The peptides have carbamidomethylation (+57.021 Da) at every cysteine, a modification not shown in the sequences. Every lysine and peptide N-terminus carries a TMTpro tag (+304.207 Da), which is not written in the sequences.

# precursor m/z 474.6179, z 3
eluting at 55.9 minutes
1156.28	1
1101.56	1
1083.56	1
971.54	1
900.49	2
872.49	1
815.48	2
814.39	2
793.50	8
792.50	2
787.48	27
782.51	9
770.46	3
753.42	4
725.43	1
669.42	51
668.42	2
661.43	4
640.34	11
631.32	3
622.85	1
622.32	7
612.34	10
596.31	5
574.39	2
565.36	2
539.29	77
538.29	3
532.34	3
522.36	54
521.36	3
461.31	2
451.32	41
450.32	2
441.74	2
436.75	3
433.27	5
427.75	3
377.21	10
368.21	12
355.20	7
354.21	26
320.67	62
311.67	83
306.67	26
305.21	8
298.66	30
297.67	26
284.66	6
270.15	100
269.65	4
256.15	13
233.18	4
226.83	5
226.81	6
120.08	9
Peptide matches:
1. D[-18.0106]HTLFAK (90%)
Modifications: dehydration on D1
Monoisotopic mass: 1420.8324 Da
Cleavages seen: 5 of 6
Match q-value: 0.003
Order not shown by the fragments: D1-H2
Ion assignments:
270.15: b(2)^2
311.67: b(3)-H2O^2
539.29: b(2)
320.67: b(3)^2
522.36: y(2)
669.42: y(3)
451.32: y(1)
368.21: b(4)-H2O^2
640.34: b(3)
377.21: b(4)^2
612.34: a(3)
120.08: F immonium
782.51: y(4)
305.21: cleaved tag
622.32: b(3)-H2O
433.27: y(5)-H2O^2
753.42: b(4)
441.74: b(5)-H2O^2
900.49: b(5)
872.49: a(5)

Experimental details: The protease here was trypsin. Tandem mass spectra were obtained on Orbitrap Fusion Lumos.